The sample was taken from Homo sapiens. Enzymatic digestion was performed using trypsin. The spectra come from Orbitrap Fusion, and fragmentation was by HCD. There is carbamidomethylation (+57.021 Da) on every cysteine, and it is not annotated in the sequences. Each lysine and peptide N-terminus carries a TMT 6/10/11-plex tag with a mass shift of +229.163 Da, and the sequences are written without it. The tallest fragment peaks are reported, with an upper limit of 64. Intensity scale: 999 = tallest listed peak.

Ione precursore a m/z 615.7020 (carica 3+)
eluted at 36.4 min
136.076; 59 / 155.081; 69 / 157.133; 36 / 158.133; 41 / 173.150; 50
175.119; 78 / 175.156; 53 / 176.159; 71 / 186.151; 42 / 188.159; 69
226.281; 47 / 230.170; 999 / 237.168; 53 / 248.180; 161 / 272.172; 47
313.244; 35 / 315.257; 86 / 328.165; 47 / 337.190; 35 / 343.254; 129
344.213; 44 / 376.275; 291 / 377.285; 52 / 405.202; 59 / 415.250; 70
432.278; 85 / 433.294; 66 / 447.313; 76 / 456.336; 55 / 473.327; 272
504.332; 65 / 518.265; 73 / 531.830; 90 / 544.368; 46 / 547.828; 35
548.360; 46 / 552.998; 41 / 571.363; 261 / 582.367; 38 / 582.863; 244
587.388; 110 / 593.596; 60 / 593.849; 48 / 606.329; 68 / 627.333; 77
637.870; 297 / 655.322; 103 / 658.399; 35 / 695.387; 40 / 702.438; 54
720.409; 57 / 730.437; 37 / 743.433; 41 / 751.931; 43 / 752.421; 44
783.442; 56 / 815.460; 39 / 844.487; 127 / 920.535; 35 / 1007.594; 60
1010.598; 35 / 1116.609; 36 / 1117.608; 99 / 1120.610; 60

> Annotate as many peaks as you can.
intact tag = 230.170, a1 = 315.257, b1 = 343.254, y1 = 376.275, y2 = 447.313, b2 = 456.336, y5^2 = 531.830, b3 = 571.363, y7^2 = 637.870, y8^2 = 695.387, y9^2 = 751.931, b5 = 783.442

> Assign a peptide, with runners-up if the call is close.
IIDPDEEKAK (prob. 99%)

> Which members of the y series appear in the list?
y1, y2, y5, y7, y8 and y9.

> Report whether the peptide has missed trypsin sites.
Missed after K8; count 1.

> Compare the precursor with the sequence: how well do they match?
We calculate m/z 615.7027, so the error is -1.2 ppm.

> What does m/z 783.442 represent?
m/z 783.442 is b5: the first 5 residues (IIDPD), charge 1+.